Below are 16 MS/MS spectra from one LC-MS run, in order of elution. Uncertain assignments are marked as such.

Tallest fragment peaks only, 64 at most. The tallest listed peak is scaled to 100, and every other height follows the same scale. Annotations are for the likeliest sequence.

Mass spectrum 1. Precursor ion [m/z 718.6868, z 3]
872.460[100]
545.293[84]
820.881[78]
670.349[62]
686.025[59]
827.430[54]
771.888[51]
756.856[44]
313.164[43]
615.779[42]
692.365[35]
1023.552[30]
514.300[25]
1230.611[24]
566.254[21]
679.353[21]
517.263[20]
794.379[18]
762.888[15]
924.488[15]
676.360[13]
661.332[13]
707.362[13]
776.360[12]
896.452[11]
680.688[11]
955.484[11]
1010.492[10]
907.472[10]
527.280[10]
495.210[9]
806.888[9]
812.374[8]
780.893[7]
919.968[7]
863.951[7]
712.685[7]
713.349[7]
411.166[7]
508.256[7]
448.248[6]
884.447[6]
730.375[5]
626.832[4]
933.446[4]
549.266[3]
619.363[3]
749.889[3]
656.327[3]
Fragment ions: 313.164 = b3-H3PO4, 514.300 = y5, 517.263 = b10-H3PO4²⁺, 566.254 = b10²⁺, 615.779 = b11²⁺, 686.025 = parent-H3PO4³⁺, 712.685 = parent-H2O³⁺, 756.856 = b14²⁺, 771.888 = b15-H3PO4²⁺, 812.374 = b15-NH3²⁺, 820.881 = b15²⁺, 827.430 = y8, 863.951 = y17-NH3²⁺, 872.460 = y17²⁺, 884.447 = b17-H3PO4²⁺, 907.472 = y9-NH3, 919.968 = b18-H3PO4²⁺, 924.488 = y9, 933.446 = b17²⁺, 955.484 = b19-H3PO4²⁺, 1023.552 = y10
ID: RSS[+79.9663]PSARPPDVPGQQPQAAK
How sure: likely, 80%
Also possible: RS[+79.9663]SPSARPPDVPGQQPQAAK, long shot, 10%
The peaks do not settle the modification site.
Protein: E3 ubiquitin-protein ligase ZFP91 (ZFP91, Q96JP5)

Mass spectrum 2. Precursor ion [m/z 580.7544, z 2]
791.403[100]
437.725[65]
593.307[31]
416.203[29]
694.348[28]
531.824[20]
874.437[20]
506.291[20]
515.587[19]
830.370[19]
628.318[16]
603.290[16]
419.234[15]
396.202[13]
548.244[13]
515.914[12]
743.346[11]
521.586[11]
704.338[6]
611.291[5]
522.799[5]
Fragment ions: 396.202 = y7²⁺, 419.234 = y3, 437.725 = y8-H3PO4²⁺, 593.307 = y5, 694.348 = y6, 791.403 = y7, 874.437 = y8-H3PO4
ID: STT[+79.9663]PTSSPFR
How sure: very likely, 95%
Also possible: none found
Formula: C46H74N13O20P; Explained intensity: 57%; Protein: Protein PRRC2C (PRRC2C, Q9Y520)

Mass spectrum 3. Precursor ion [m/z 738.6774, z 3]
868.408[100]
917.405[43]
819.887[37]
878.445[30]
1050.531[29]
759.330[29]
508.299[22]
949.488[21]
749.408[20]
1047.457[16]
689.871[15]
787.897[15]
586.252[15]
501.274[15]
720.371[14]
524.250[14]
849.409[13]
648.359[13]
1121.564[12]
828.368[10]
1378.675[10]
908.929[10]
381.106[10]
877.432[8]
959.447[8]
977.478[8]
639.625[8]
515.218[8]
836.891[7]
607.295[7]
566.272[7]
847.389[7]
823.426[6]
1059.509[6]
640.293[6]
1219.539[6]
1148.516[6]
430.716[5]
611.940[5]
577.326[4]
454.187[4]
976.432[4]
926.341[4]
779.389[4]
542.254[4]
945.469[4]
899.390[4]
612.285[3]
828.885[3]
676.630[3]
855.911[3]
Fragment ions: 454.187 = b5-NH3, 508.299 = y4, 524.250 = b6-H2O, 542.254 = b6, 577.326 = y5-H3PO4, 648.359 = y6-H3PO4, 720.371 = b8-H2O, 749.408 = y7-H3PO4, 787.897 = y15-H3PO4²⁺, 823.426 = y16-H3PO4²⁺, 828.368 = y15-NH3²⁺, 836.891 = y15²⁺, 847.389 = y7, 849.409 = b9-H2O, 878.445 = y8-H3PO4, 949.488 = y9-H3PO4, 976.432 = y8, 977.478 = b10-H2O, 1047.457 = y9, 1050.531 = y10-H3PO4, 1121.564 = y11-H3PO4, 1148.516 = y10, 1219.539 = y11, 1378.675 = y13-H3PO4
ID: QVAGDAPVEQATAETAS[+79.9663]PVHR
How sure: near certain, 99%
Also possible: none found
Formula: C89H145N28O36P; Explained intensity: 44%; Protein: Ras-responsive element-binding protein 1 (RREB1, Q92766)

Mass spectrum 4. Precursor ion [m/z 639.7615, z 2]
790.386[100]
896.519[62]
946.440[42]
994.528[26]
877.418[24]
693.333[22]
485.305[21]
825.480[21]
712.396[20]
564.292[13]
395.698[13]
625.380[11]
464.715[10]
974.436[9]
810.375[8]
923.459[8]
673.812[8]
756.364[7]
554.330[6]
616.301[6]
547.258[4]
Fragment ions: 395.698 = y6²⁺, 547.258 = y4-NH3, 564.292 = y4, 693.333 = y5, 790.386 = y6, 877.418 = y7, 946.440 = y8-H3PO4
ID: SFS[+79.9663]SPENFQR
How sure: very likely, 90%
Also possible: SFSS[+79.9663]PENFQR, long shot, 10%
The peaks do not settle the modification site.
Formula: C52H76N15O21P; Explained intensity: 49%; Protein: RNA-binding protein 7 (RBM7, Q9Y580)

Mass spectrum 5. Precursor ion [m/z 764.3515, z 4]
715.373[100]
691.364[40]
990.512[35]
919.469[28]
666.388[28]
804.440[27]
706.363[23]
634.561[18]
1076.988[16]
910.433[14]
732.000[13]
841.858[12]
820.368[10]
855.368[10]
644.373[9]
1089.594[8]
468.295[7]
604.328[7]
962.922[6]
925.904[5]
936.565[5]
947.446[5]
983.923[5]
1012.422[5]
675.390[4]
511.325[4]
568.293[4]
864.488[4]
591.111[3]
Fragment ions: 604.328 = y5, 691.364 = y6, 804.440 = y7, 919.469 = y8, 990.512 = y9, 1076.988 = b21-H3PO4²⁺, 1089.594 = y10
ID: VESEES[+79.9663]GDEEGKKHSSGIVADLSEQSLK
How sure: long shot, 15%
Also possible: VESEESGDEEGKKHSS[+79.9663]GIVADLSEQSLK, long shot, 15%; VES[+79.9663]EESGDEEGKKHSSGIVADLSEQSLK, long shot, 15%; VESEESGDEEGKKHS[+79.9663]SGIVADLSEQSLK, long shot, 15%
The peaks do not settle the modification site.

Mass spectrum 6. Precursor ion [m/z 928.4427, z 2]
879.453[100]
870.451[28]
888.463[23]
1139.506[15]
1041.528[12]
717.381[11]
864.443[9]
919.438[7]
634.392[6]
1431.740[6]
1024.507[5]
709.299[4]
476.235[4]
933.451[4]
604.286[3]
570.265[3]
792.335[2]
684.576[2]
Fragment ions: 476.235 = y4, 570.265 = b10²⁺, 604.286 = y5, 709.299 = b6, 717.381 = y6, 792.335 = b7-H2O, 879.453 = parent-H3PO4²⁺, 919.438 = parent-H2O²⁺, 933.451 = y8, 1041.528 = b10-H3PO4, 1139.506 = b10, 1431.740 = y13
ID: RS[+79.9663]TQGVTLTDLQEAEK
How sure: toss-up, 50%
Also possible: RST[+79.9663]QGVTLTDLQEAEK, toss-up, 40%
The peaks do not settle the modification site.
Protein: Protein phosphatase 1 regulatory subunit 12A (PPP1R12A, O14974)

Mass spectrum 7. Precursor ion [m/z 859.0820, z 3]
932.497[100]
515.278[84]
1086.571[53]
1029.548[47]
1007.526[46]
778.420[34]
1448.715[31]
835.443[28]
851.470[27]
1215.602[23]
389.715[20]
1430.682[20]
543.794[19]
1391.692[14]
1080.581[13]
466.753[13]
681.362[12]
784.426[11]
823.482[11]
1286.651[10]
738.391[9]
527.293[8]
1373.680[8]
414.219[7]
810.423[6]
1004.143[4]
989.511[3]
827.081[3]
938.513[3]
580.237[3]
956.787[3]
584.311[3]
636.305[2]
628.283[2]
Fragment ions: 389.715 = y8²⁺, 466.753 = y10²⁺, 515.278 = y11²⁺, 527.293 = b5, 543.794 = y12²⁺, 584.311 = y6, 681.362 = y7, 738.391 = b7, 778.420 = y8, 823.482 = a8, 835.443 = y9, 851.470 = b8, 932.497 = y10, 938.513 = b9, 1007.526 = b10-H3PO4, 1029.548 = y11, 1086.571 = y12, 1215.602 = y13, 1286.651 = y14, 1373.680 = y15, 1391.692 = b14-H3PO4, 1448.715 = b15-H3PO4
ID: AADRLPNLSS[+79.9663]PSAEGPPGPPSGPAPR
How sure: very likely, 90%
Also possible: AADRLPNLS[+79.9663]SPSAEGPPGPPSGPAPR, long shot, 5%
The peaks do not settle the modification site.
Formula: C107H172N33O39P; Explained intensity: 89%; Protein: Target of Myb1 membrane trafficking protein (TOM1, O60784)

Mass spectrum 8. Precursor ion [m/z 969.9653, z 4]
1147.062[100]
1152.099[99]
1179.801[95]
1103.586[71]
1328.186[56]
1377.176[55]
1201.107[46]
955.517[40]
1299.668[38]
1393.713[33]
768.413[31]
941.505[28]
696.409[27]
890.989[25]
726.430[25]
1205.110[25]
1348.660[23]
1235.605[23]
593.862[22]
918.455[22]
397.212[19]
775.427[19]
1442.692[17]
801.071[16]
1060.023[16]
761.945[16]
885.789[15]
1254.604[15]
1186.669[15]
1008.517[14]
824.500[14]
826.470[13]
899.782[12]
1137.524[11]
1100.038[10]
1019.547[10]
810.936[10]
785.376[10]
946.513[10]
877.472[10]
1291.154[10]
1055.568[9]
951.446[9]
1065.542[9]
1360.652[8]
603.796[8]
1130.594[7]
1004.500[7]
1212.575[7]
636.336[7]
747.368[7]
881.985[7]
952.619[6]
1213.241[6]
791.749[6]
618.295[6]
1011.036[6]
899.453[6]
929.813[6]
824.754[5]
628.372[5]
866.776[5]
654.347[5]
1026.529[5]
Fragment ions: 593.862 = y10²⁺, 628.372 = y11-H3PO4²⁺, 696.409 = y6, 726.430 = y13-H3PO4²⁺, 761.945 = y14-H3PO4²⁺, 775.427 = y13²⁺, 801.071 = y21³⁺, 810.936 = y14²⁺, 824.500 = y7, 826.470 = y15-H3PO4²⁺, 877.472 = b9-H2O, 890.989 = y16-H3PO4²⁺, 952.619 = y8, 955.517 = y17-H3PO4²⁺, 1004.500 = y17²⁺, 1008.517 = b10-H2O, 1019.547 = y18-H3PO4²⁺, 1026.529 = b10, 1060.023 = y18-NH3²⁺, 1065.542 = b11-H2O, 1103.586 = y20-H3PO4²⁺, 1152.099 = y21-H3PO4²⁺, 1201.107 = y21²⁺, 1212.575 = y33³⁺, 1235.605 = y22-H3PO4²⁺, 1348.660 = y24-H3PO4²⁺, 1377.176 = y25-H3PO4²⁺, 1442.692 = y26-H3PO4²⁺
ID: QLPALDGSLMGPES[+79.9663]PPAQEEEAPVS[+79.9663]PHKKPAPQKR
How sure: near certain, 99%
Also possible: none found
Formula: C162H264N46O58P2S; Explained intensity: 49%; Protein: Protein KRI1 homolog (KRI1, Q8N9T8)

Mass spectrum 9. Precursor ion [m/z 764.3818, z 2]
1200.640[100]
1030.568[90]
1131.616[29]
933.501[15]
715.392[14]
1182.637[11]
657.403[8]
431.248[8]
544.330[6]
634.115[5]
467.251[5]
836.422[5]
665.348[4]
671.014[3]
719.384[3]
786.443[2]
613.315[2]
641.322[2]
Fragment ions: 544.330 = y4, 657.403 = y5, 715.392 = parent-H3PO4²⁺, 786.443 = y6, 933.501 = y7, 1030.568 = y8, 1131.616 = y9, 1200.640 = y10-H3PO4
ID: TKS[+79.9663]TPFELIQQR
How sure: very likely, 85%
Also possible: TKST[+79.9663]PFELIQQR, long shot, 5%; T[+79.9663]KSTPFELIQQR, long shot, 5%
The peaks do not settle the modification site.
Formula: C64H107N18O23P; Explained intensity: 85%; Protein: Tyrosine-protein phosphatase non-receptor type 22 (PTPN22, Q9Y2R2)

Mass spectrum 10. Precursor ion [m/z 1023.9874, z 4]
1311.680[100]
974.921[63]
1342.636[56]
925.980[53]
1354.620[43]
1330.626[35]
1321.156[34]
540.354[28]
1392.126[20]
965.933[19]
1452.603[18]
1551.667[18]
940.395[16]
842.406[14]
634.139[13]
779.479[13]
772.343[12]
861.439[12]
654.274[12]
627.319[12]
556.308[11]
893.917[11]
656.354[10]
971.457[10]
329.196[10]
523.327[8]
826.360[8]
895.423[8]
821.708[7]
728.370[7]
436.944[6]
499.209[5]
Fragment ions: 523.327 = b5-NH3, 540.354 = b5, 627.319 = y6-H3PO4, 656.354 = b13²⁺, 728.370 = y7-H3PO4, 779.479 = b8, 826.360 = y7, 842.406 = y8-H3PO4, 940.395 = y8, 971.457 = y9-H3PO4, 1311.680 = b13, 1321.156 = b26²⁺, 1342.636 = y26-H3PO4²⁺, 1354.620 = y13-H3PO4, 1452.603 = y13
ID: KLNLAPAATTSNEPSGNNPPTHLSLDPTNAENTASQS[+79.9663]PR
How sure: toss-up, 45%
Also possible: KLNLAPAATTSNEPSGNNPPTHLSLDPTNAENTAS[+79.9663]QSPR, long shot, 15%
The peaks do not settle the modification site.

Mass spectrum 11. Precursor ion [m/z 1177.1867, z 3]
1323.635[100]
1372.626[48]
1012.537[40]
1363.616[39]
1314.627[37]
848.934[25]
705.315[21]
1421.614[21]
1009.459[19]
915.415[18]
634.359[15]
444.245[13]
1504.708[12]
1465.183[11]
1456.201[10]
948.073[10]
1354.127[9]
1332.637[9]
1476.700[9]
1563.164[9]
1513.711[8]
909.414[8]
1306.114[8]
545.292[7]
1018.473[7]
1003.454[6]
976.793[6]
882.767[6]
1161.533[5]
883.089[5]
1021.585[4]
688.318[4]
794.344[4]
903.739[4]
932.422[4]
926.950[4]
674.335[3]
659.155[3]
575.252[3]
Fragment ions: 444.245 = y4, 545.292 = y5, 674.335 = y6, 688.318 = b6, 848.934 = y16²⁺, 926.950 = y18-H3PO4²⁺, 932.422 = y17²⁺, 1012.537 = y10, 1372.626 = y26-H3PO4²⁺, 1421.614 = y26²⁺, 1465.183 = y28-H3PO4²⁺, 1513.711 = y29-H3PO4²⁺
ID: EYIPGQPPLS[+79.9663]QSSDSS[+79.9663]PTRNSEPAGLETPEAK
How sure: long shot, 30%
Also possible: EYIPGQPPLSQS[+79.9663]SDSS[+79.9663]PTRNSEPAGLETPEAK, long shot, 25%; EYIPGQPPLSQSS[+79.9663]DSS[+79.9663]PTRNSEPAGLETPEAK, long shot, 20%
The peaks do not settle the modification site.

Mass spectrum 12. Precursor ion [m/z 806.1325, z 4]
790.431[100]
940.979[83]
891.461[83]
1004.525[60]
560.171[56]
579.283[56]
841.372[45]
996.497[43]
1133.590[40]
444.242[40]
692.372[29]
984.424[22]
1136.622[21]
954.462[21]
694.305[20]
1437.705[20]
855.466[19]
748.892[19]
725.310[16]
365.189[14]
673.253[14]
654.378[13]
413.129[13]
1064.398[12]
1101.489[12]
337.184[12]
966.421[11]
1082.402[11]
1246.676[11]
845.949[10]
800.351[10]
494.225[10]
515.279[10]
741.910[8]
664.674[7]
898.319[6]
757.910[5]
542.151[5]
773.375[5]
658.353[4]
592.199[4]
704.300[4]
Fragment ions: 444.242 = y4, 654.378 = y6, 692.372 = y12²⁺, 741.910 = y13²⁺, 790.431 = y14²⁺, 800.351 = b7-H3PO4, 845.949 = y15-H2O²⁺, 898.319 = b7, 940.979 = y17²⁺, 996.497 = y18-NH3²⁺, 1082.402 = b9-H2O
ID: S[+79.9663]FSMHDLTTIQGDEPVGQRPYQPLPEAK
How sure: toss-up, 50%
Also possible: SFS[+79.9663]MHDLTTIQGDEPVGQRPYQPLPEAK, long shot, 35%
The peaks do not settle the modification site.
Protein: Receptor expression-enhancing protein 3 (REEP3, Q6NUK4)

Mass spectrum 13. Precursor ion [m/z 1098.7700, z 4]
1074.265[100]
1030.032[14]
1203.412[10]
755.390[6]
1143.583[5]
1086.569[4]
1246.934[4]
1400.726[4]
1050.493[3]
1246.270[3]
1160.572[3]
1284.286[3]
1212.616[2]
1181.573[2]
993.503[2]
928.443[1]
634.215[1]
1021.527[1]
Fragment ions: 755.390 = y7, 1021.527 = y18-NH3²⁺, 1030.032 = y18²⁺, 1074.265 = parent-H3PO4⁴⁺, 1086.569 = y19²⁺, 1143.583 = y20²⁺
ID: TGSS[+79.9663]LLKEEEEDGQEGSIHNLPLVTSQRPFYDGPMPTPR
How sure: long shot, 15%
Also possible: TGS[+79.9663]SLLKEEEEDGQEGSIHNLPLVTSQRPFYDGPMPTPR, long shot, 15%; TGSSLLKEEEEDGQEGS[+79.9663]IHNLPLVTSQRPFYDGPMPTPR, long shot, 15%; T[+79.9663]GSSLLKEEEEDGQEGSIHNLPLVTSQRPFYDGPMPTPR, long shot, 10%
The peaks do not settle the modification site.

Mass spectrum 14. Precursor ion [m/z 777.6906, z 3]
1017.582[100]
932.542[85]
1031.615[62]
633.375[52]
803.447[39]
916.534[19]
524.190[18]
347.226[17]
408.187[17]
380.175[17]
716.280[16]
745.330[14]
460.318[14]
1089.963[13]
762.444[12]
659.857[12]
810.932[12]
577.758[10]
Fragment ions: 347.226 = y3, 460.318 = y4, 716.280 = b8-H3PO4, 803.447 = y7, 916.534 = y8, 1017.582 = y9
ID: SASSNS[+79.9663]AEAGGDTVTLDDILSLK
How sure: long shot, 20%
Also possible: S[+79.9663]ASSNSAEAGGDTVTLDDILSLK, long shot, 20%; SASS[+79.9663]NSAEAGGDTVTLDDILSLK, long shot, 20%; SAS[+79.9663]SNSAEAGGDTVTLDDILSLK, long shot, 20%
The peaks do not settle the modification site.
Protein: Transcription factor 20 (TCF20, Q9UGU0)

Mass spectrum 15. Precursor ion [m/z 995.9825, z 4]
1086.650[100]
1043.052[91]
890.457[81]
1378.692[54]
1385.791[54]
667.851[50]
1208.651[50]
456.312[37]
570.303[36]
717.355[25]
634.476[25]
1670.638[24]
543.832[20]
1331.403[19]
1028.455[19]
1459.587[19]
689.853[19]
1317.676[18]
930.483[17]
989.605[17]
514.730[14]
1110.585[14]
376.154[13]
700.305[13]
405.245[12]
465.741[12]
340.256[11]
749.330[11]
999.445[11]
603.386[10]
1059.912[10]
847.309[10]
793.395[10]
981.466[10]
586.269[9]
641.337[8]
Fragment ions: 340.256 = b3, 456.312 = y4, 543.832 = y10²⁺, 603.386 = y5, 700.305 = int(PNMDKN), 989.605 = y9, 1043.052 = y19²⁺, 1086.650 = y10, 1385.791 = y13, 1670.638 = b14
ID: ILLPS[+79.9663]FQDSEDDDDILPNMDKNPTTPSSVIFPLVK
How sure: long shot, 30%
Also possible: ILLPSFQDS[+79.9663]EDDDDILPNMDKNPTTPSSVIFPLVK, long shot, 30%
The peaks do not settle the modification site.

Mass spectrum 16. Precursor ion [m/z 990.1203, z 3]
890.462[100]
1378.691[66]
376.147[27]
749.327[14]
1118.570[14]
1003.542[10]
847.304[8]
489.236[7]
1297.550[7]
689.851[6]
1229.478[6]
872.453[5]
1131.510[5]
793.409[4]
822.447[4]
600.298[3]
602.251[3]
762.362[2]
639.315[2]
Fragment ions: 489.236 = int(PYDL), 689.851 = y12²⁺, 749.327 = b7-H3PO4, 793.409 = y7, 847.304 = b7, 872.453 = y8-H2O, 890.462 = y8, 1003.542 = y9, 1118.570 = y10, 1229.478 = b11-H2O, 1378.691 = y12
ID: FFAGS[+79.9663]QEPMATFPVPYDLPPELYGSK
How sure: toss-up, 60%
Also possible: none found

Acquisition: Taxonomy: Homo sapiens. Experimental condition: strain: HL-60; material: acute myeloid leukaemia cell line cells; health: acute myeloid leukaemia; treatment: cytarabine; dose: 2 µM; time: 2 h; extract: phosphopeptide enrichment (TiO2). Protease: trypsin. Tandem mass spectra were obtained on Q Exactive.